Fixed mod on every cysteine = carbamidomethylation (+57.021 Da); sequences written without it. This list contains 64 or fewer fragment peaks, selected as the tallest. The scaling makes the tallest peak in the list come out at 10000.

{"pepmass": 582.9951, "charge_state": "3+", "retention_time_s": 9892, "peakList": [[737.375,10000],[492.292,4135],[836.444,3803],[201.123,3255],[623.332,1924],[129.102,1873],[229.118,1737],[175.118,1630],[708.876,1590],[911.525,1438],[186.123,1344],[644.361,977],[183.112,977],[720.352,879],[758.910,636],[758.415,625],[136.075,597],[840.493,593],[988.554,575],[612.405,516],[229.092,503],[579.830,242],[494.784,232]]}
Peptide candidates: {"GKITLVNNAVNMGFIR": "99%"}
Modified residues: none
Chemical formula: C77H131N23O21S
Precursor error: +1.4 ppm
Bond coverage: 8 of 15
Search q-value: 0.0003
Taxon: Pseudomonas putida
Order not shown by the fragments: G1-K2, I3-V6, G13-I15
Ions assigned:
- 737.38: y6
- 492.29: y4
- 836.44: y7
- 623.33: y5
- 175.12: y1
- 911.53: b9
- 186.12: b2
- 720.35: y6-NH3
- 840.49: b8
- 612.41: b6
- 229.09: NN internal

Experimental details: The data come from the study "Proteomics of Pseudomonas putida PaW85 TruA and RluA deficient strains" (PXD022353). The sample was sourced from Pseudomonas putida KT2440. Sample details: strain: PaW85 (KT2440 isogenic); material: whole cells; genotype: truA deletion; medium: M9 glucose + casamino acids; time: mid-log phase. Protease used: trypsin. Acquisition instrument: LTQ Orbitrap XL.